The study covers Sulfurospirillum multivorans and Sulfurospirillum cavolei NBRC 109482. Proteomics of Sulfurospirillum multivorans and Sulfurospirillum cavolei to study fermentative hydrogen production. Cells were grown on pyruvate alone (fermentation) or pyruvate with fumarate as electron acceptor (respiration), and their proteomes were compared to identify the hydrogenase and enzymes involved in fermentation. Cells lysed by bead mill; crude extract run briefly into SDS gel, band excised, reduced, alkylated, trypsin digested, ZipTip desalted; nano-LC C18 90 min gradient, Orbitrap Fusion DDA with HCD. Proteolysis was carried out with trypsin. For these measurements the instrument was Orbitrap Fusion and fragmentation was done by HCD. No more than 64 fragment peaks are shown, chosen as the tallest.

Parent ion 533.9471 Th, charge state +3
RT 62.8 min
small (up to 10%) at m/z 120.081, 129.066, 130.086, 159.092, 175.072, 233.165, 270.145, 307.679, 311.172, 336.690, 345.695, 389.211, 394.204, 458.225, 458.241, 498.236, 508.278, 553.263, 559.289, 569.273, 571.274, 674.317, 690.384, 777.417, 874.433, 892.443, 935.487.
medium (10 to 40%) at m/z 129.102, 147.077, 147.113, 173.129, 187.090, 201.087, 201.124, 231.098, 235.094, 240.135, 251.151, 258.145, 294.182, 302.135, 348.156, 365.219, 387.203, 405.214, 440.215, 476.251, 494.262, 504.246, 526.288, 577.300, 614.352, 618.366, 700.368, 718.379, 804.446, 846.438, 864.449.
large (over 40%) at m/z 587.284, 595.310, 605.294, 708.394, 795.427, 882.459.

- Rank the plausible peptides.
  EKAEFISSLTEAFK [99%]

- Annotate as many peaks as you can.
  147.113 = y1 +K | 294.182 = y2 +F | 365.219 = y3 +A | 494.262 = y4 +E | 595.310 = y5 +T | 708.394 = y6 +L | 795.427 = y7 +S | 882.459 = y8 +S | 258.145 = b2 +EK | 458.225 = b4 +AE | 605.294 = b5 +F | 718.379 = b6 +I | 892.443 = b8 +SS | 129.102 = y1-H2O | 130.086 = y1-NH3 | 476.251 = y4-H2O | 577.300 = y5-H2O | 690.384 = y6-H2O | 345.695 = y6-H2O(2+) | 777.417 = y7-H2O | 389.211 = y7-H2O(2+) | 864.449 = y8-H2O | 240.135 = b2-H2O | 311.172 = b3-H2O | 440.215 = b4-H2O | 587.284 = b5-H2O | 700.368 = b6-H2O | 394.204 = b7-H2O(2+) | 874.433 = b8-H2O | 147.077 = internal SS-CO | 173.129 = internal IS-CO | 175.072 = internal SS | 201.087 = internal AE | 201.124 = internal IS | 231.098 = internal TE | 302.135 = internal TEA | 348.156 = internal AEF | 120.081 = Imm-F

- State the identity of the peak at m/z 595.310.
  m/z 595.310 is labelled y5, which refers to the last 5 residues (TEAFK), charge 1+.

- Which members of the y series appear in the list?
  y1, y2, y3, y4, y5, y6, y7 and y8.